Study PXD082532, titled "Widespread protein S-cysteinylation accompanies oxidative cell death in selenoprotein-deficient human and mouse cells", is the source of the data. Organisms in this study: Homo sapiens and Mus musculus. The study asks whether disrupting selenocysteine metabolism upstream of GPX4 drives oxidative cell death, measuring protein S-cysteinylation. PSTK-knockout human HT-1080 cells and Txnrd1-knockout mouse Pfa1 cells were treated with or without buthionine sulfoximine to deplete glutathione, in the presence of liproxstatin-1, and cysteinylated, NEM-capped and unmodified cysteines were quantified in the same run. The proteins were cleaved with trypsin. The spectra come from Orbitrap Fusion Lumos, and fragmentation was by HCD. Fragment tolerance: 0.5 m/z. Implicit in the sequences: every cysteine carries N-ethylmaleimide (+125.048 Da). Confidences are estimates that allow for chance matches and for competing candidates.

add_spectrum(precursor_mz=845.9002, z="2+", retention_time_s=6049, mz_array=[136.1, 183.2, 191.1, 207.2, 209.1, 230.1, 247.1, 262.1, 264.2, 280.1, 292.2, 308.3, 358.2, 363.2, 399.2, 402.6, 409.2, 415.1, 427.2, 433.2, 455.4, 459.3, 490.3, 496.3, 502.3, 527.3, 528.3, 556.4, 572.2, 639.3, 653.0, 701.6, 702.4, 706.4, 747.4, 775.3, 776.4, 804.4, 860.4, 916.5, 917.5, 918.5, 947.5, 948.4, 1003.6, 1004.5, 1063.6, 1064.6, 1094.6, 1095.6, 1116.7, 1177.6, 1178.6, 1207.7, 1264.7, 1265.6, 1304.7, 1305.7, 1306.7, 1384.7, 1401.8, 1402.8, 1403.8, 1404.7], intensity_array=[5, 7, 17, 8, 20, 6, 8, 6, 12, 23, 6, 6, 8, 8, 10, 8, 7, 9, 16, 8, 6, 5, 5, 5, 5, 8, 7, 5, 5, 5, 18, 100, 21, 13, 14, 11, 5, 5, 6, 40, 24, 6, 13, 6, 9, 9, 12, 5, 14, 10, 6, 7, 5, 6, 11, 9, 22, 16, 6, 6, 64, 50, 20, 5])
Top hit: EGAFSNFPISEETIK and a sodium ion in place of a proton (+21.982 Da), position not fixed by the fragments 90%
Measured neutral mass: 1689.786 Da
Assignments: y4 at 490.3 | y6 at 706.4 | y8 at 916.5 | y9 at 1063.6 | y10 at 1177.6 | y11 at 1264.7 | b2 at 209.1 | b3 at 280.1 | b4 at 427.2 | b7 at 775.3 | b2-H2O at 191.1 | b3-H2O at 262.1 | b4-H2O at 409.2 | b5-H2O at 496.3 | a4 at 399.2 | b7 iso1 at 776.4 | y8 iso1 at 917.5 | y9 iso1 at 1064.6 | y10 iso1 at 1178.6 | y11 iso1 at 1265.6